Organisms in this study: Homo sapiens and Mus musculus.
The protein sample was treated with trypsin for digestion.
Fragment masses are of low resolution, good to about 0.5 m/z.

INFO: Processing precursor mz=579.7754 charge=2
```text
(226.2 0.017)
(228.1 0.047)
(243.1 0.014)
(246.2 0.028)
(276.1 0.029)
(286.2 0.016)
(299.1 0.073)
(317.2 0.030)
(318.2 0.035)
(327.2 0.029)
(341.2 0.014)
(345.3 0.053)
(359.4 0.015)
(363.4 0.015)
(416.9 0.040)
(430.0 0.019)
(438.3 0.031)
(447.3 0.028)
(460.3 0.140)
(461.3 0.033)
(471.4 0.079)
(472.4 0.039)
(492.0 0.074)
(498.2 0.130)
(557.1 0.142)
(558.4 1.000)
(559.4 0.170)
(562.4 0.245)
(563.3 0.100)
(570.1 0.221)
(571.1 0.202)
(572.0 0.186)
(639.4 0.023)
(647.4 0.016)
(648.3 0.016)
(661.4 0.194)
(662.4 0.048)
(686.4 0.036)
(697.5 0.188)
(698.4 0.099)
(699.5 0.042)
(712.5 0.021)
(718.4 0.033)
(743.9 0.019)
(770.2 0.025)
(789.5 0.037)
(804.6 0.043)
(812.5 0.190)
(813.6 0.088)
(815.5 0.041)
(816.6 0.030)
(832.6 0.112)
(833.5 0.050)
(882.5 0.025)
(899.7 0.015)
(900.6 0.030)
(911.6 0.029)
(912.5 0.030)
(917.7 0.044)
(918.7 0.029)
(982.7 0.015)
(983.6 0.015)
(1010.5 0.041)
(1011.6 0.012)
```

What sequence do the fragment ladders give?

The 2+ precursor ion, m/z 579.7754, has neutral mass 1157.536 Da.

For the y series, read from the C-terminus and start from water plus a proton (19.018):
y 318.2: +299.2 = a gap that could be L/I + W
y 447.3: +129.1 = E
y 562.4: +115.1 = D
y 661.4: +99.0 = V
y 832.6: +171.2 = a gap that could be G + N
What remains between the final y ion and the whole peptide (MH+)? 325.9 = maybe Y + Y

Reading from the N-terminal end, the b series starts at a proton (1.007):
b2 327.2: +326.2 = maybe Y + Y
b 498.2: +171.0 = a gap that could be G + N
b 712.5: +214.3 = a gap that could be D + V, or L/I + T

Putting the steps together: [326.2 Da][171.0 Da]VDE[299.2 Da]. This is not a full sequence.

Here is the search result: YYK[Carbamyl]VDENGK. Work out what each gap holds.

- YY: calculated 326.127, observed 326.2
- K[Carbamyl]: calculated 171.101, observed 171.0
- NGK: calculated 299.159, observed 299.2
Calculated mass 1157.535 Da; observed 1157.536 Da.

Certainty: strong
Fragment assignments:
318.2,y(3)
447.3,y(4)
562.4,y(5)
661.4,y(6)
832.6,y(7)
416.9,y(7)++
327.2,b(2)
498.2,b(3)
712.5,b(5)
815.5,y(7)-NH3
563.3,y(5) isotope
662.4,y(6) isotope
833.5,y(7) isotope